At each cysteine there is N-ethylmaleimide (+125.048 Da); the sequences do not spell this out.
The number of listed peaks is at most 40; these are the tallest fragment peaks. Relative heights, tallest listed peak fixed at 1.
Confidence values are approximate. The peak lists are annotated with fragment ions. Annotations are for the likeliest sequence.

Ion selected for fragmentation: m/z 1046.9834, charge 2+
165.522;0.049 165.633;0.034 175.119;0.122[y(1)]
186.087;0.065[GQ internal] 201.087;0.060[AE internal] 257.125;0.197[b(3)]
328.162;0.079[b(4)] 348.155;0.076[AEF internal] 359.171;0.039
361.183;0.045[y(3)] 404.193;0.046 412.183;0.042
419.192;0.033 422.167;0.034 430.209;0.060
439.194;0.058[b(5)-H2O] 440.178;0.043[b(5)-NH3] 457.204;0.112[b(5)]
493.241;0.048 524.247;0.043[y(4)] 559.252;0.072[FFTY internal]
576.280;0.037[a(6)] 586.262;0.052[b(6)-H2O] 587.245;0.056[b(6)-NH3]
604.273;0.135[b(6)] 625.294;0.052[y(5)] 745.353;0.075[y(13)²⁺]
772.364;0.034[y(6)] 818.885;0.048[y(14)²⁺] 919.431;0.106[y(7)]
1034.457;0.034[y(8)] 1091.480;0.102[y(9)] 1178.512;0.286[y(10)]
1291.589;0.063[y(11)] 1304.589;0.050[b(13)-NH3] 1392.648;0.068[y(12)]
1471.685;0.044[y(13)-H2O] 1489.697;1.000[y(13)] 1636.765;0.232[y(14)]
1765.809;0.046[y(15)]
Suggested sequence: AGQAEFPTLSGDFFTYADR
Estimated confidence: 99%
Could also be: none found
Molecular formula: C95H133N23O31; Calculated mass: 2091.9538 Da; From protein: Alpha-mannosidase 2 (alpha-Man-IIa, Q24451); Neutral mass: 2091.952 Da; Stretches of unproven order: A1-Q3, A17-D18

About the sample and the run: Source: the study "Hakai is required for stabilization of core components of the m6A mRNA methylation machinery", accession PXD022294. The biological material was derived from Drosophila melanogaster. Sample details: strain: S2R+; material: cells; genotype: control knockdown (lacZ dsRNA). Protease: trypsin. MS/MS on Q Exactive Plus, fragmentation by HCD.